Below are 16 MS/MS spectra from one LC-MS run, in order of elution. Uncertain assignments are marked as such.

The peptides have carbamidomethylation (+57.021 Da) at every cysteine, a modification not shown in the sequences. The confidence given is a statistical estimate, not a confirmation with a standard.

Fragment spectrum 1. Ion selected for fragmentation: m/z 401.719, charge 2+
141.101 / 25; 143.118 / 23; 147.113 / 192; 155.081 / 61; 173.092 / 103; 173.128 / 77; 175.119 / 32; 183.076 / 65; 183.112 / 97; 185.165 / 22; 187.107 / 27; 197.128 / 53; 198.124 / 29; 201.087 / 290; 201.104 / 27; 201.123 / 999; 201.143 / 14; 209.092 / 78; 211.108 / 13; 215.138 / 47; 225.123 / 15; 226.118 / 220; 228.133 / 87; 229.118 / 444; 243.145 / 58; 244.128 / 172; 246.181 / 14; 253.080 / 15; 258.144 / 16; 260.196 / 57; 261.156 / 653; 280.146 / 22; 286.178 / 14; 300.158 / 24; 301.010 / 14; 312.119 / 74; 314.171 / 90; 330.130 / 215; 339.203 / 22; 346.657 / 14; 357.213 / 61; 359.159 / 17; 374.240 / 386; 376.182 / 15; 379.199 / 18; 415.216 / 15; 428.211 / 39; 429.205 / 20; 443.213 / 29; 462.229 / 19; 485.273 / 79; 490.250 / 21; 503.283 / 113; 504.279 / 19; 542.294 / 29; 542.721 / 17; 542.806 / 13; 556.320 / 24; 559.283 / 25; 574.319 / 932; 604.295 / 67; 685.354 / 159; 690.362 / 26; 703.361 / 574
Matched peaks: 147.113 [y1], 261.156 [y2], 374.240 [y3], 503.283 [y4], 574.319 [y5], 703.361 [y6], 229.118 [b2], 300.158 [b3], 243.145 [y2-18], 244.128 [y2-17], 357.213 [y3-17], 485.273 [y4-18], 685.354 [y6-18], 211.108 [b2-18], 201.123 [a2], 173.092 [internal EA-28], 183.076 [internal EA-18], 201.087 [internal EA], 228.133 [internal IN], 312.119 [internal EAE-18], 314.171 [internal AEI], 330.130 [internal EAE], 428.211 [internal AEIN], 443.213 [internal EAEI]
Rank 1: VEAEINK
P(correct): 99%
Runners-up: none close
PTMs: none; Intensity explained: 81%; Measured neutral mass: 801.423 Da

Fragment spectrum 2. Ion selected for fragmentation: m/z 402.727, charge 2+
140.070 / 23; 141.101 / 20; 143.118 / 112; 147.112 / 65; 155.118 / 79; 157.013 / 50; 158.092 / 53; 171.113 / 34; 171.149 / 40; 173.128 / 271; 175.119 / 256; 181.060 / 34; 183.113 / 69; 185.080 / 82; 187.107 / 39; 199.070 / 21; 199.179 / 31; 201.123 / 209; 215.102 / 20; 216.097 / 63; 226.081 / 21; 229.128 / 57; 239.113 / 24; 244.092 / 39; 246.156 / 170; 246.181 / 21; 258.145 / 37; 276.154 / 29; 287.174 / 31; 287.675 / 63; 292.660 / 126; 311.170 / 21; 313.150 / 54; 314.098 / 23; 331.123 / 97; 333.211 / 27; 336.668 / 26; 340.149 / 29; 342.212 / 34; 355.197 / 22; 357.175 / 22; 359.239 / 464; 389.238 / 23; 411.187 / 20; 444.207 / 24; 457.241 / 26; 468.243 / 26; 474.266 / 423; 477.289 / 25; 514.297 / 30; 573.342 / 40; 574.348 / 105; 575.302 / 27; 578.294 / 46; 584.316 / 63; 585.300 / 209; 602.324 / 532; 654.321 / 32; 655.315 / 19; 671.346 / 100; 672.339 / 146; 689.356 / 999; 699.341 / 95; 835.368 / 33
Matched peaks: 147.112 [y1], 276.154 [y2], 389.238 [y3], 201.123 [b2], 258.145 [b3], 183.113 [b2-18], 173.128 [a2]
Rank 1: SLGSALEK
P(correct): 25%
Runners-up: LSSQLEK, probability 10%
Measured neutral mass: 803.439 Da

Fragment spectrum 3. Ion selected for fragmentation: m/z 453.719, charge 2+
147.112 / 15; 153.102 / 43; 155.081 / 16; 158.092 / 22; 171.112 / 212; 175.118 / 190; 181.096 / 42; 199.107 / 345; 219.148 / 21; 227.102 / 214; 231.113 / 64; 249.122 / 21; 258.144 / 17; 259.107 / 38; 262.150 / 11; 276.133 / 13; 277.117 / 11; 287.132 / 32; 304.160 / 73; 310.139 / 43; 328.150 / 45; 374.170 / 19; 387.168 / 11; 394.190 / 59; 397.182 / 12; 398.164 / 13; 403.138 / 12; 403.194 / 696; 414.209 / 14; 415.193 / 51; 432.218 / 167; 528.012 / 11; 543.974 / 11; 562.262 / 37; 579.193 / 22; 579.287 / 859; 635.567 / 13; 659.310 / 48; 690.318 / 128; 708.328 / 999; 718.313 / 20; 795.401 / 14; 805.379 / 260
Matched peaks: 175.118 [y1], 304.160 [y2], 432.218 [y3], 579.287 [y4], 708.328 [y5], 805.379 [y6], 403.194 [y6^2+], 199.107 [b2], 328.150 [b3], 158.092 [y1-17], 287.132 [y2-17], 414.209 [y3-18], 415.193 [y3-17], 562.262 [y4-17], 690.318 [y5-18], 394.190 [y6-18^2+], 181.096 [b2-18], 310.139 [b3-18], 171.112 [a2], 227.102 [internal PE], 249.122 [internal EF-28], 259.107 [internal EF-18], 276.133 [internal FQ], 277.117 [internal EF], 374.170 [internal PEF]
Rank 1: TPEFQER
P(correct): 99%
Runners-up: none close
PTMs: none; Intensity explained: 92%; Measured neutral mass: 905.423 Da

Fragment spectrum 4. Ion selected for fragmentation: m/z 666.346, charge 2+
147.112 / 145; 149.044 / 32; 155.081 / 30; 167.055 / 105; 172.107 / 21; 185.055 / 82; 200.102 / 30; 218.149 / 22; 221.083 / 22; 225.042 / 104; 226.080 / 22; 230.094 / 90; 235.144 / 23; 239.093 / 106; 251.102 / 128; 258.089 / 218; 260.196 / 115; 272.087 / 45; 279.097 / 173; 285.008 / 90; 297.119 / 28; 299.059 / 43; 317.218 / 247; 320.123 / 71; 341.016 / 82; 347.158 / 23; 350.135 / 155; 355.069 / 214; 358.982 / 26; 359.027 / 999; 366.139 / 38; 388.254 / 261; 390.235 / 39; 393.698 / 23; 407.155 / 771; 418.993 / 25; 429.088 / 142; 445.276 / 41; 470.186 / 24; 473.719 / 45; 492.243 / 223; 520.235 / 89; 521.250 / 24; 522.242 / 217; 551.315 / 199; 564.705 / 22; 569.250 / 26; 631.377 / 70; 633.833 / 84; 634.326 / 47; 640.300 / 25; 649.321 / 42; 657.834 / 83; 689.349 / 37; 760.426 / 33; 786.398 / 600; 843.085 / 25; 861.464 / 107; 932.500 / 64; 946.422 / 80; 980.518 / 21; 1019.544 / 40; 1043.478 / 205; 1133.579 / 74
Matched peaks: 147.112 [y1], 218.149 [y2], 317.218 [y3], 388.254 [y4], 551.315 [y5], 657.834 [p-17^2+]
Rank 1: LEPTNEPYAVAK
P(correct): 45%
Runners-up: none close
Measured neutral mass: 1330.677 Da
Likely co-fragmented peptide: QANSATEAGLAATK/2 at m/z 666.84, with 200.102 [b2], 390.235 [y4], 631.377 [y7], 861.464 [y9], 932.500 [y10], 1133.579 [y12]

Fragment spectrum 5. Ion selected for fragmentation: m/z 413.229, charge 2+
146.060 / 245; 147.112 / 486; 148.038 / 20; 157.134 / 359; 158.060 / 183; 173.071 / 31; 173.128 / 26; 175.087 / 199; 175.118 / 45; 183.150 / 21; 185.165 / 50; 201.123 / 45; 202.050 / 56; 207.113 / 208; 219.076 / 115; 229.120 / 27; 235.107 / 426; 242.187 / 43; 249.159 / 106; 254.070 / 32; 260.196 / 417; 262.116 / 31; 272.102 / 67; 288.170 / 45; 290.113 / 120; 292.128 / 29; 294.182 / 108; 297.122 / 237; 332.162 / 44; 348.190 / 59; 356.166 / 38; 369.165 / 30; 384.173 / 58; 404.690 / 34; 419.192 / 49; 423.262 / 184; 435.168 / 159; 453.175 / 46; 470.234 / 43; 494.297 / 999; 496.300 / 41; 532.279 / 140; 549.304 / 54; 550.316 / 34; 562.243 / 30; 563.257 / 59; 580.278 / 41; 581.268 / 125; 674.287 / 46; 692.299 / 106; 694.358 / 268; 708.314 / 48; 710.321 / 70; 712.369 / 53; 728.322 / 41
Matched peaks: 147.112 [y1], 294.182 [y2], 494.297 [y4], 219.076 [b2], 332.162 [b3], 419.192 [b4], 532.279 [b5], 348.190 [internal SIF]
Rank 1: M[+15.9949]ALSIFK
P(correct): 90%
Runners-up: none close
PTMs: oxidation on M1; Intensity explained: 30%; Measured neutral mass: 824.443 Da

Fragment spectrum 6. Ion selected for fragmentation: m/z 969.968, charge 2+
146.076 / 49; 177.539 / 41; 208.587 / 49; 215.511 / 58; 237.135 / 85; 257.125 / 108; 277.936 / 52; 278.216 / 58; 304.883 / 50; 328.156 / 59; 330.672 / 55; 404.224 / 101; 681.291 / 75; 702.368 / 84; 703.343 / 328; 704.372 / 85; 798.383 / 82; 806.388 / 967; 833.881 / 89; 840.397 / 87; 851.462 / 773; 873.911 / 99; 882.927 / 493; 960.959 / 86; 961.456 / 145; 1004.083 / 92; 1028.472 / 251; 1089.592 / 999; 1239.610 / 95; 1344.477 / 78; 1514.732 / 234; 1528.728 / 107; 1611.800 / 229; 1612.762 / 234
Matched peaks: 404.224 [y3], 703.343 [y6], 840.397 [y7], 1028.472 [y9], 1514.732 [y13], 1611.800 [y14], 806.388 [y14^2+], 257.125 [b3], 328.156 [b4], 798.383 [b8], 882.927 [b17^2+], 873.911 [b17-18^2+], 960.959 [p-18^2+], 961.456 [p-17^2+]
Rank 1: QGAAPPEFISTHPSDQTR
P(correct): 99%
Runners-up: none close
PTMs: none; Intensity explained: 50%; Measured neutral mass: 1937.921 Da

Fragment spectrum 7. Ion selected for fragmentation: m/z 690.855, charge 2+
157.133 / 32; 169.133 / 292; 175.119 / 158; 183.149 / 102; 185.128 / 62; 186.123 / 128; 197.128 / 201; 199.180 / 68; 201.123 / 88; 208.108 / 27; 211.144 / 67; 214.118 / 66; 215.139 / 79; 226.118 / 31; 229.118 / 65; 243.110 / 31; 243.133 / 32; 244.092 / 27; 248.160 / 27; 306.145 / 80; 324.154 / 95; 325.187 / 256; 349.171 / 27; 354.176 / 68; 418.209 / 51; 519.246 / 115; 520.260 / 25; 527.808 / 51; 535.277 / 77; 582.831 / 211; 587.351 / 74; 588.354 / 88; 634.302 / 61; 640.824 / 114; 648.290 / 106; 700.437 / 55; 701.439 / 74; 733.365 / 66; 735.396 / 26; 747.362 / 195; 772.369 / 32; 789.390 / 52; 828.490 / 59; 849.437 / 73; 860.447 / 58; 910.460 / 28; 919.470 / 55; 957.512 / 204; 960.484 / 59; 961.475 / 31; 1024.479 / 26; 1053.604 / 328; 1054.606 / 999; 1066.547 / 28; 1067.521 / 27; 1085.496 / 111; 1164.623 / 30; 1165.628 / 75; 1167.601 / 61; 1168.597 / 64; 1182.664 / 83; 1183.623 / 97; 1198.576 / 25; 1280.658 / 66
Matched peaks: 248.160 [y2], 634.302 [y6], 733.365 [y7], 1066.547 [y10], 1167.601 [y11], 214.118 [b2], 919.470 [b9], 186.123 [a2], 1168.597 [y11 isotope]
Rank 1: NVTFSVVGDVDTK
P(correct): 90%
Runners-up: none close
PTMs: none; Intensity explained: 9%; Measured neutral mass: 1379.695 Da
Likely co-fragmented peptide: TGFVAANQPPEPIVETGADR/3 at m/z 690.35, with 175.119 [y1], 306.145 [b3], 648.290 [y6], 747.362 [y7], 789.390 [b8], 860.447 [y8]

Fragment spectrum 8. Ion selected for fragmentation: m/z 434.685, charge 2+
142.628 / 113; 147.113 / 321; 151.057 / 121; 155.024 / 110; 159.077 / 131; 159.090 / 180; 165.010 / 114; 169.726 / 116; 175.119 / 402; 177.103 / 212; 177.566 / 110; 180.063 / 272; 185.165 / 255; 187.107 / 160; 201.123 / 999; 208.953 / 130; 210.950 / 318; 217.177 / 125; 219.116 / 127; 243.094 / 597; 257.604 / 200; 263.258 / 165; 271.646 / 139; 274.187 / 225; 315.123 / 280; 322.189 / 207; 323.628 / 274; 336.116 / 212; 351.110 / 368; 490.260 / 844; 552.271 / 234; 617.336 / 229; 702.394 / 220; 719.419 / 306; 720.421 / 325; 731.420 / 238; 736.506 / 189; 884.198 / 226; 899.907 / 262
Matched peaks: none made
Rank 1: unassigned
Measured neutral mass: 867.355 Da

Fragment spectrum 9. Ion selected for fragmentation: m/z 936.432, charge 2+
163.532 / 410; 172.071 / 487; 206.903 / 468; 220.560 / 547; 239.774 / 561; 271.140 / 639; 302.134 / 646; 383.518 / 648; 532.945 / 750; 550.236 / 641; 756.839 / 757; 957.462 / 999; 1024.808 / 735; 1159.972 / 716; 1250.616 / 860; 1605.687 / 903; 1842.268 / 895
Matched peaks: 550.236 [y4], 957.462 [y7], 172.071 [b2], 271.140 [b3], 302.134 [internal TAE]
Rank 1: NGVTAESAGQFFIDCQK
P(correct): 65%
Runners-up: none close
Measured neutral mass: 1870.849 Da

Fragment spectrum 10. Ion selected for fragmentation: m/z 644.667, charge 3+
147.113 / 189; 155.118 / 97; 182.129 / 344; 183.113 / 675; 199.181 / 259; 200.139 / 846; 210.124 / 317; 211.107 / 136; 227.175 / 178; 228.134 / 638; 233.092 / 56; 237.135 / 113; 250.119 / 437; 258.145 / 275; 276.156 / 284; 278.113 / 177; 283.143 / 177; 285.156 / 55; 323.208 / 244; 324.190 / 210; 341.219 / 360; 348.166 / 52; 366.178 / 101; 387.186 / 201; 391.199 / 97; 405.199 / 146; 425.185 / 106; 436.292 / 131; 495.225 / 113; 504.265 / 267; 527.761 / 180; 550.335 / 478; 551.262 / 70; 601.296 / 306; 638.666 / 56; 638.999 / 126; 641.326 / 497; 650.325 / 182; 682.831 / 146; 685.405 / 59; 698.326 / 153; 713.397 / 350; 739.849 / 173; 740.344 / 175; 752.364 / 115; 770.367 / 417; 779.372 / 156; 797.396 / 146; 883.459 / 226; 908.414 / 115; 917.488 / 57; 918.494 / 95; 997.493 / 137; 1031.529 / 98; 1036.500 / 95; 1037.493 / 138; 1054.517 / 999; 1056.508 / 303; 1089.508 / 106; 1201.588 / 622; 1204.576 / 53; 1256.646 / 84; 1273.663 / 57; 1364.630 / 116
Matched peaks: 147.113 [y1], 276.156 [y2], 405.199 [y3], 504.265 [y4], 641.326 [y5], 770.367 [y6], 883.459 [y7], 997.493 [y8], 1054.517 [y9], 527.761 [y9^2+], 1201.588 [y10], 601.296 [y10^2+], 682.831 [y11^2+], 739.849 [y12^2+], 228.134 [b2], 341.219 [b3], 258.145 [y2-18], 387.186 [y3-18], 752.364 [y6-18], 1036.500 [y9-18], 1037.493 [y9-17], 210.124 [b2-18], 211.107 [b2-17], 323.208 [b3-18], 324.190 [b3-17], 436.292 [b4-18], 550.335 [b5-18], 713.397 [b6-18], 917.488 [b8-18], 1031.529 [b9-18], 1273.663 [b11-18], 200.139 [a2], 638.666 [p-18^3+], 638.999 [p-17^3+], 199.181 [internal LL-28], 227.175 [internal LL], 237.135 [internal HV], 250.119 [internal NY-28], 278.113 [internal NY], 285.156 [internal GNL], 348.166 [internal EHV-18], 366.178 [internal EHV], 391.199 [internal LNY], 425.185 [internal NYF], 740.344 [y12^2+ isotope]
Rank 1: QVLLNYFGNLEHVEEK
P(correct): 99%
Runners-up: none close
PTMs: none; Intensity explained: 78%; Measured neutral mass: 1930.979 Da

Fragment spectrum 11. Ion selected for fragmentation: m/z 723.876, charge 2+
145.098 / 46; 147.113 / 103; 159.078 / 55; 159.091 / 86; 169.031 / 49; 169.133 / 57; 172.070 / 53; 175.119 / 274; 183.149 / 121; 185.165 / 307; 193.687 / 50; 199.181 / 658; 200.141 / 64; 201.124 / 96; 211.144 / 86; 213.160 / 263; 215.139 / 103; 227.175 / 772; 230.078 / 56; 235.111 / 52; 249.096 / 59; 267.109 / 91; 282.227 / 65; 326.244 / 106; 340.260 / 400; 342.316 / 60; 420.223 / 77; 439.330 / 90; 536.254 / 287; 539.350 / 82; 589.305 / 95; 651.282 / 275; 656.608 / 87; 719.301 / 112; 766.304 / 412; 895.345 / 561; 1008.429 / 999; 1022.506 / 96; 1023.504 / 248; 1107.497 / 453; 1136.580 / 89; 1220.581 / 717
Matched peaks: 175.119 [y1], 536.254 [y4], 651.282 [y5], 766.304 [y6], 895.345 [y7], 1008.429 [y8], 1107.497 [y9], 1220.581 [y10], 227.175 [b2], 340.260 [b3], 439.330 [b4], 199.181 [a2], 185.165 [internal LV-28], 213.160 [internal LV], 326.244 [internal ILV]
Rank 1: IILVIEDDETMR
P(correct): 99%
Runners-up: none close
PTMs: none; Intensity explained: 75%; Measured neutral mass: 1445.737 Da

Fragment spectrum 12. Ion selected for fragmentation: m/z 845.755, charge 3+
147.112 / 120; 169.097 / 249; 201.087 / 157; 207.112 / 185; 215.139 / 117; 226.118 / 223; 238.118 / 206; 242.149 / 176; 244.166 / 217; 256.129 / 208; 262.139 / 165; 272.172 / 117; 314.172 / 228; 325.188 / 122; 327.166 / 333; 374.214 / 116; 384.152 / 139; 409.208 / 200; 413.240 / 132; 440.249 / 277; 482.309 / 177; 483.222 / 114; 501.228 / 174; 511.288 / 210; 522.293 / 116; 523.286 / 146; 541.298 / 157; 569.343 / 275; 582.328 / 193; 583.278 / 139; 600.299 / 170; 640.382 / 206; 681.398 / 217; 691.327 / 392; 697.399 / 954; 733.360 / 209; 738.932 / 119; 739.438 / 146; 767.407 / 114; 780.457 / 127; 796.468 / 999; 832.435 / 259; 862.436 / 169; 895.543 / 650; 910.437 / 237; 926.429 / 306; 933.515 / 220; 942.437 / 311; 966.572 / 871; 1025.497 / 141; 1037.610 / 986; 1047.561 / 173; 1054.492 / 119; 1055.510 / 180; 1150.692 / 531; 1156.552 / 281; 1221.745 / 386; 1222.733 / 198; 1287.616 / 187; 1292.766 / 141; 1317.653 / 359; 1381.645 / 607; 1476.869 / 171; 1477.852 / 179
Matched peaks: 147.112 [y1], 262.139 [y2], 409.208 [y3], 522.293 [y4], 926.429 [y8], 1025.497 [y9], 1381.645 [y13], 691.327 [y13^2+], 501.228 [b5], 600.299 [b6], 862.436 [y8-64], 1317.653 [y13-64], 384.152 [b4-18], 483.222 [b5-18], 583.278 [b6-17]
Rank 1: GNTEVVIAEIQPGAMVGEM[+15.9949]ALFDK
P(correct): 90%
Runners-up: none close
PTMs: oxidation on M19; Intensity explained: 20%; Measured neutral mass: 2534.243 Da

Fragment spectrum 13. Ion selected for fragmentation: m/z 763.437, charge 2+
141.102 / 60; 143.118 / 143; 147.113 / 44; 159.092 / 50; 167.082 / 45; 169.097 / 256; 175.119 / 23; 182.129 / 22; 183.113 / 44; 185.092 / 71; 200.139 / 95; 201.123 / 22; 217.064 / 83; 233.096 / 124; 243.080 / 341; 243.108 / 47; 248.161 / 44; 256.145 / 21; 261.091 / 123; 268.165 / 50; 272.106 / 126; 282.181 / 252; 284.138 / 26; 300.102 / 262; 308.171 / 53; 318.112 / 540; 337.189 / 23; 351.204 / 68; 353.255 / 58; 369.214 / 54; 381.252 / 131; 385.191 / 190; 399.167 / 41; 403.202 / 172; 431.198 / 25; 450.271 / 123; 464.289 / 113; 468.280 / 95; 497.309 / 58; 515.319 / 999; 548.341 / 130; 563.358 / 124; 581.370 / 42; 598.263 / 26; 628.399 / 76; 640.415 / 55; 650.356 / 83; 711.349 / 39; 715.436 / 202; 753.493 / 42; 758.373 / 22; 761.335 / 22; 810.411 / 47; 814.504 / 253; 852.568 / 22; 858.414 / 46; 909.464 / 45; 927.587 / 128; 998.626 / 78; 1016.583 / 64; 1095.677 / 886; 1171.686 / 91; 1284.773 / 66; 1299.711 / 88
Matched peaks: 147.113 [y1], 248.161 [y2], 515.319 [y5], 628.399 [y6], 715.436 [y7], 814.504 [y8], 927.587 [y9], 998.626 [y10], 1095.677 [y11], 548.341 [y11^2+], 261.091 [b2], 318.112 [b3], 431.198 [b4], 497.309 [y5-18], 243.080 [b2-18], 300.102 [b3-18], 233.096 [a2], 403.202 [a4], 141.102 [internal PA-28], 169.097 [internal PA], 183.113 [internal SI-18], 201.123 [internal SI], 268.165 [internal GIP], 282.181 [internal IPA], 369.214 [internal PGLT], 381.252 [internal PAIV], 468.280 [internal PAIVS], 581.370 [internal PAIVSI]
Rank 1: EMGIPAIVSIPGLTK
P(correct): 99%
Runners-up: none close
PTMs: none; Intensity explained: 70%; Measured neutral mass: 1524.859 Da
Likely co-fragmented peptide: NQLGDFVLPIAAIR/2 at m/z 763.94, with 175.119 [y1], 243.108 [b2], 640.415 [y6], 852.568 [y8], 1171.686 [y11], 1284.773 [y12]

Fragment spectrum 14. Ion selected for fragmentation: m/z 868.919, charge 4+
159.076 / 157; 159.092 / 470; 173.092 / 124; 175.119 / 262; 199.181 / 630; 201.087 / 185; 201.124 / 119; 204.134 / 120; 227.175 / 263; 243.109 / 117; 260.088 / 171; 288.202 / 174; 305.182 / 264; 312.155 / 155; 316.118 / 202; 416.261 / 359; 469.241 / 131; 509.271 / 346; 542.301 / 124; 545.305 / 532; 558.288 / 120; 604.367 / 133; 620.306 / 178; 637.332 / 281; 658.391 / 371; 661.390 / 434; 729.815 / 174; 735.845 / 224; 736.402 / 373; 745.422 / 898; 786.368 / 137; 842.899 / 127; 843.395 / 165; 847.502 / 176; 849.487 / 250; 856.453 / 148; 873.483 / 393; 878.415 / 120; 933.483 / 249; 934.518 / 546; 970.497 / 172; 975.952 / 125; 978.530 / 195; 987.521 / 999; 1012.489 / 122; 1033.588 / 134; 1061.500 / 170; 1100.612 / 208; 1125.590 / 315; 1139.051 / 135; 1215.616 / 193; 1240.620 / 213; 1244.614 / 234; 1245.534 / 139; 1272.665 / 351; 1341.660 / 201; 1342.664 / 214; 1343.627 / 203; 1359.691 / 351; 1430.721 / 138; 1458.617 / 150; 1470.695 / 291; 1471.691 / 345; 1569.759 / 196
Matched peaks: 175.119 [y1], 288.202 [y2], 416.261 [y3], 545.305 [y4], 658.391 [y5], 745.422 [y6], 873.483 [y7], 987.521 [y8], 1100.612 [y9], 1272.665 [y11], 1359.691 [y12], 1430.721 [y13], 227.175 [b2], 542.301 [b4], 1012.489 [b8], 1341.660 [b11], 1470.695 [b12], 735.845 [b12^2+], 1569.759 [b13], 842.899 [b14^2+], 878.415 [b15^2+], 856.453 [y7-17], 970.497 [y8-17], 1342.664 [y12-17], 199.181 [a2], 159.076 [internal AS], 173.092 [internal AE-28], 201.087 [internal AE], 201.124 [internal LS], 243.109 [internal NQ], 260.088 [internal SGD], 159.092 [immonium W], 843.395 [b14^2+ isotope], 1471.691 [b12 isotope]
Rank 1: IIWEFADHLSEEVDAEASASGDINQSLEQLR
P(correct): 99%
Runners-up: none close
PTMs: none; Intensity explained: 60%; Measured neutral mass: 3471.647 Da
Likely co-fragmented peptide: WLAQGTLYPDVIESVSSVGGSVTIK/3 at m/z 869.46, with 604.367 [y6], 661.390 [y7], 933.483 [b8], 934.518 [y10], 1033.588 [y11]

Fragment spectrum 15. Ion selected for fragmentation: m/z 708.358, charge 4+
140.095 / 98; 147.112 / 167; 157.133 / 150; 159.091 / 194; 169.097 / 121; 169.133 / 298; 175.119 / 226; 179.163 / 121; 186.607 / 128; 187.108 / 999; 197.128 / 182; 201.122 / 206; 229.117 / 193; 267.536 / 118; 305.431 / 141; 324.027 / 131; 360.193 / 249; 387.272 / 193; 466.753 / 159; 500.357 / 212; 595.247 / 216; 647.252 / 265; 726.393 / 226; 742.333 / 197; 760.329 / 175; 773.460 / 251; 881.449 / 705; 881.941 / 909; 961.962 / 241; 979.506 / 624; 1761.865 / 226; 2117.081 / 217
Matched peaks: 175.119 [y1], 387.272 [y3], 500.357 [y4], 773.460 [y6], 726.393 [y13^2+], 1761.865 [y15], 881.449 [y15^2+], 979.506 [y17^2+], 647.252 [b6], 760.329 [b7], 742.333 [b7-18], 169.133 [internal PV-28], 197.128 [internal PV], 201.122 [internal SL], 229.117 [internal VE], 360.193 [internal PVY], 159.091 [immonium W]
Rank 1: DDSESLLLPVYM[+15.9949]GVEHNAASWLVLR
P(correct): 90%
Runners-up: none close
PTMs: oxidation on M12; Intensity explained: 54%; Measured neutral mass: 2829.403 Da

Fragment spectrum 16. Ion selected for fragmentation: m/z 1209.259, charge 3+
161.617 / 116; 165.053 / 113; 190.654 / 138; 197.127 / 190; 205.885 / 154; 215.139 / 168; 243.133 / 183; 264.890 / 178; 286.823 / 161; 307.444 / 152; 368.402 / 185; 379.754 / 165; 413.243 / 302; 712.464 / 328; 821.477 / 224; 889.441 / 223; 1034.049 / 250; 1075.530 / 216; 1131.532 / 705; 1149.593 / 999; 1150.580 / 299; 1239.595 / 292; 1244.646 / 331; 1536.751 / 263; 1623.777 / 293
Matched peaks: 1131.532 [y11], 1244.646 [y12], 1536.751 [y14], 1623.777 [y15], 413.243 [b4], 1149.593 [b10], 889.441 [b8-18]
Rank 1: IGIEISM[+15.9949]FIEPSLEQVEASYEIGADAVEFHTGK
P(correct): 30%
Runners-up: IGIEISM[+15.9949]FIEPSIEQVEASYEIGADAVEFHTGK, probability 30%
Measured neutral mass: 3624.755 Da

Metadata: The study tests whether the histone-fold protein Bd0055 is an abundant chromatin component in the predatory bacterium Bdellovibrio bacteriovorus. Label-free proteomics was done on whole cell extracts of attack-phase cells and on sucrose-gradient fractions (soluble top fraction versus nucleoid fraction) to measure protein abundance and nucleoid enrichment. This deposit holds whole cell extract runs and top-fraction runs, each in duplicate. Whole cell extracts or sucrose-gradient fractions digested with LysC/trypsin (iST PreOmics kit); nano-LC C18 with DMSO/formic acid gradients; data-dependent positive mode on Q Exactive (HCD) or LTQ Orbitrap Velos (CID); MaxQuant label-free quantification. Sample details: organism: Bdellovibrio bacteriovorus; material: cells; extract: whole cell extract; method: Q Exactive, HCD, 120 min gradient. Proteins were proteolysed with trypsin. Fragmentation by HCD.